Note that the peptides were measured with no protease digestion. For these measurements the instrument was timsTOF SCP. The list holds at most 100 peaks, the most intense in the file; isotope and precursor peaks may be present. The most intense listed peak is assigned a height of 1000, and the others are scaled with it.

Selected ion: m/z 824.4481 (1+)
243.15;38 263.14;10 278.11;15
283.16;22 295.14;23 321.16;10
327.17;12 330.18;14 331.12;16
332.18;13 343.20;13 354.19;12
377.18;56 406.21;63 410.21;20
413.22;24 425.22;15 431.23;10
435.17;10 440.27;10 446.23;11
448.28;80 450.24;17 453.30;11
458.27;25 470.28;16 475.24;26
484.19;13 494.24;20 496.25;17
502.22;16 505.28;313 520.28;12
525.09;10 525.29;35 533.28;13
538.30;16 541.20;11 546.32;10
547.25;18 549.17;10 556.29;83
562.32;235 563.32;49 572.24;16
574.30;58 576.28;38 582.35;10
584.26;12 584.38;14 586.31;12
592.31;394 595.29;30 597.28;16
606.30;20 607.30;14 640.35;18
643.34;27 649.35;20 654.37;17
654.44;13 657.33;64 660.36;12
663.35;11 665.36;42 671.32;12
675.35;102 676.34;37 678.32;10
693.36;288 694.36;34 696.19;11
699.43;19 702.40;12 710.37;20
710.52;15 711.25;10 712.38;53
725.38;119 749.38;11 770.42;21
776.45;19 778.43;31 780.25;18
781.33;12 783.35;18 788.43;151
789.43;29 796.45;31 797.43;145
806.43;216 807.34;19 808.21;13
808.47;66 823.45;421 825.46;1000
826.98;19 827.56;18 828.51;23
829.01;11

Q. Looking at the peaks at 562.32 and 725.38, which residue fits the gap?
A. The gap is 163.06, which matches tyrosine (Y), residue mass 163.06.

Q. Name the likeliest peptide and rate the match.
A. VYGGKSTI
Estimated confidence: very strong
Also possible: n/a

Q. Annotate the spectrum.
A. 448.28 = y4, 562.32 = y6, 725.38 = y7, 263.14 = b2, 377.18 = b4, 505.28 = b5, 592.31 = b6, 693.36 = b7, 574.30 = b6-H2O, 675.35 = b7-H2O, 665.36 = a7, 243.15 = int. GGK, 278.11 = int. YGG, 330.18 = int. GGKS, 406.21 = int. YGGK, 563.32 = y6 isotope, 676.34 = b7-H2O isotope, 694.36 = b7 isotope

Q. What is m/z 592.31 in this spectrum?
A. At m/z 592.31: b6, corresponding to the first 6 residues (VYGGKS), charge 1+.

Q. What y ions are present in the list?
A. y4, y6 and y7.

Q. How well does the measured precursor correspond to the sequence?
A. We calculate m/z 824.4512, so the error is -3.8 ppm.